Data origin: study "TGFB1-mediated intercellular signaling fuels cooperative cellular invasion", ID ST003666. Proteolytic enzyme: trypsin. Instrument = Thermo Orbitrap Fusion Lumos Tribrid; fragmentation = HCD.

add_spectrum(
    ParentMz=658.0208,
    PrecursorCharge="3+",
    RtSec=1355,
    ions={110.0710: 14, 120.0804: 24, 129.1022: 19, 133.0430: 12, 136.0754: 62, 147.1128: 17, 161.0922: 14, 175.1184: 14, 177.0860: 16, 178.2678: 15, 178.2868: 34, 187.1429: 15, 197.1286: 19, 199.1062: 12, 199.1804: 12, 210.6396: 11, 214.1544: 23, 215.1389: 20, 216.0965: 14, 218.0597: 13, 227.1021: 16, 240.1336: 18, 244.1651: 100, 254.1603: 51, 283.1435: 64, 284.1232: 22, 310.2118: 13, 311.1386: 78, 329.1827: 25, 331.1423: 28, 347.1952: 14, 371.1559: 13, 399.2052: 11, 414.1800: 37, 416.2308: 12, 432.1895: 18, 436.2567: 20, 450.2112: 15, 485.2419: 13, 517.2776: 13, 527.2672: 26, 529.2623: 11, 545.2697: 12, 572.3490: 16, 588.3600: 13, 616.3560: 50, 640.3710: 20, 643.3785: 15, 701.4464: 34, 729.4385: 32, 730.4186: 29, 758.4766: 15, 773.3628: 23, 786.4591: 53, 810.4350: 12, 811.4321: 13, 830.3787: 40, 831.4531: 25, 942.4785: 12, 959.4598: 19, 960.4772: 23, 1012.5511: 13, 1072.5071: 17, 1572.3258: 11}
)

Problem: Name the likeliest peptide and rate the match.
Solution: PRPPPALGPEETSASAGLPK
Chance of being right: 99%

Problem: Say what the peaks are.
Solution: 244.1651: y2, 786.4591: b8, 254.1603: b2, 616.3560: b6, 701.4464: a7, 729.4385: b7, 730.4186: y8, 831.4531: y9, 329.1827: internal SAGL, 284.1232: internal GPE, 436.2567: internal PPALG, 129.1022: y1-H2O, 147.1128: y1, 1072.5071: y11-NH3, 643.3785: y7, 216.0965: internal SAG, 1012.5511: b10, 588.3600: a6, 811.4321: y17 2+, 545.2697: y11 2+, 942.4785: y10-H2O, 416.2308: y9 2+

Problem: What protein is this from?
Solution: Protein SET (SET, Q01105), residues 16 to 35.

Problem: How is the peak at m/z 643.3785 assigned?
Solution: m/z 643.3785: y7, the last 7 residues (ASAGLPK), charge 1+.